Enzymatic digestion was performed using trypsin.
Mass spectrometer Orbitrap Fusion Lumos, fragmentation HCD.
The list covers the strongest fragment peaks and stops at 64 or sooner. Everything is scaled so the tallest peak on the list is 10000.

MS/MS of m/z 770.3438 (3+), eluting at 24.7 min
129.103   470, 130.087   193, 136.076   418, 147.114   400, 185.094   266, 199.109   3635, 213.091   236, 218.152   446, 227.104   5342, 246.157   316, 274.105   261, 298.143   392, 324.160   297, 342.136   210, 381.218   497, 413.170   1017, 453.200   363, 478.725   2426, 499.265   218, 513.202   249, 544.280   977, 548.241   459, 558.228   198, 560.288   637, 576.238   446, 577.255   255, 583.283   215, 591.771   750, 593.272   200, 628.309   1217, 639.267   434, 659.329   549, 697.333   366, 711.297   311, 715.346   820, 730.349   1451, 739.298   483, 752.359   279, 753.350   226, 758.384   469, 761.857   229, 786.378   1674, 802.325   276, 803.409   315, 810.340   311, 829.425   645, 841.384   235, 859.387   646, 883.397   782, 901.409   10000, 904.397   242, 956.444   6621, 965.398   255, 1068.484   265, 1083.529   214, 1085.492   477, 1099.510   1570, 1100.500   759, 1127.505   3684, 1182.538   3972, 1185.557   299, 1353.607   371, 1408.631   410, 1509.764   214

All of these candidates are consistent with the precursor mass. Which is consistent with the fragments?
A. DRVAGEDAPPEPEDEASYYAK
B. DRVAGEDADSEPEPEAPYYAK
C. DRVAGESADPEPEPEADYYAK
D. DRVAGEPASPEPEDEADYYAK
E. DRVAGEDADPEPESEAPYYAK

C, DRVAGESADPEPEPEADYYAK. Matched b and y ions: 6 for A, 6 for B, 19 for C, 8 for D and 6 for E.

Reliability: very strong
Fragment assignments:
y1	147.11
y2	218.15
y3	381.22
y4	544.28
y6	730.35
y7	859.39
y8	956.44
y8²⁺	478.73
y9	1085.49
y10	1182.54
y10²⁺	591.77
y12	1408.63
b5	499.27
b6	628.31
b7	715.35
b8	786.38
b9	901.41
b11	1127.51
b13	1353.61
y1-H2O	129.10
y1-NH3	130.09
y7-H2O	841.38
b7-H2O	697.33
b9-H2O	883.40
a8	758.38
a11	1099.51
internal PE-CO	199.11
internal PE	227.10
internal GES	274.11
internal PEA	298.14
internal PEP	324.16
internal ADPE	413.17
internal PEPE	453.20
internal ADYY	513.20
internal PEADY	576.24
internal PEPEAD	639.27
internal PEADYY	739.30
immonium Y	136.08